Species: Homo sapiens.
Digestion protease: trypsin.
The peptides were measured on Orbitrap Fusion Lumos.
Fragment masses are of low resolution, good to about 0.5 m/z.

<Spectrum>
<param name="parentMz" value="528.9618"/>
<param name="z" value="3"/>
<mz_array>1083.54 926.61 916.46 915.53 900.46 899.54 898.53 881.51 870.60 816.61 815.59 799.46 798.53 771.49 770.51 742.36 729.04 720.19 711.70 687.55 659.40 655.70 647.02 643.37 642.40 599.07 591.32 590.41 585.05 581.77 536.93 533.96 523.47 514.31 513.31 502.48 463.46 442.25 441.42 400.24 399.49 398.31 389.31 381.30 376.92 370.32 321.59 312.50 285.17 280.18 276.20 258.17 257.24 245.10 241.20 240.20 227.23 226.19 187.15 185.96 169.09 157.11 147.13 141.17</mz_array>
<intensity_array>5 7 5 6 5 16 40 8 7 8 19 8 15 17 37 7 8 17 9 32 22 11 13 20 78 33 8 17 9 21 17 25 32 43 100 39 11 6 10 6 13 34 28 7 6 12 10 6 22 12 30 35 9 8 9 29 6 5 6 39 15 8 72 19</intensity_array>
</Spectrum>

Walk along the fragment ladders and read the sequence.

The neutral mass calculated from the precursor m/z 528.9618 and charge 3+ is 1583.864 Da.

Beginning at water plus a proton (19.018), read the y ions from the C-terminus:
y1 147.13: +128.11 = K/Q
y2 276.20: +129.07 = E
y3 389.31: +113.11 = L/I
y4 502.48: +113.17 = L/I
y5 687.55: +185.07 = K(+57.02)
y6 815.59: +128.04 = K/Q
Spacing between the final y ion and MH+: 769.28 = a gap that this step does not resolve

From a start of one proton (1.007), the b ions read from the N-terminal end:
b2 285.17: +284.16 = possibly F + H, or H + M(+15.99), or K/Q + R
b3 398.31: +113.14 = L/I
b4 513.31: +115.00 = D
b5 642.40: +129.09 = E
b6 770.51: +128.11 = K/Q
b7 898.53: +128.02 = K/Q
b8 1083.54: +185.01 = K(+57.02)

Together the steps give [284.16 Da]LDE(K/Q)(K/Q)K[Carbamidomethyl]LLE(K/Q), with each open stretch written as its mass. Any L could be I.

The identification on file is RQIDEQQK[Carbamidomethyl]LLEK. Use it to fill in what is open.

284.16: RQ, 284.160 by calculation
Its calculated mass is 1583.863 Da, and the precursor gives 1583.864.

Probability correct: 0.90
Peak assignments: 147.13 = y1; 257.24 = a2 or b4^2; 258.17 = y2-18; 276.20 = y2; 285.17 = b2; 370.32 = a3; 376.92 = b6-18^2; 381.30 = b3-17; 389.31 = y3; 398.31 = b3; 399.49 = b3 isotope; 463.46 = y7-18^2; 502.48 = y4; 513.31 = b4; 514.31 = b4 isotope; 536.93 = y8^2; 599.07 = b9^2; 642.40 = b5; 643.37 = b5 isotope; 655.70 = b10^2; 687.55 = y5; 720.19 = b11^2; 770.51 = b6; 771.49 = b6 isotope; 798.53 = y6-17; 799.46 = y6-17 isotope; 815.59 = y6; 816.61 = y6 isotope; 881.51 = b7-17; 898.53 = b7; 899.54 = b7 isotope; 926.61 = y7-17; 1083.54 = b8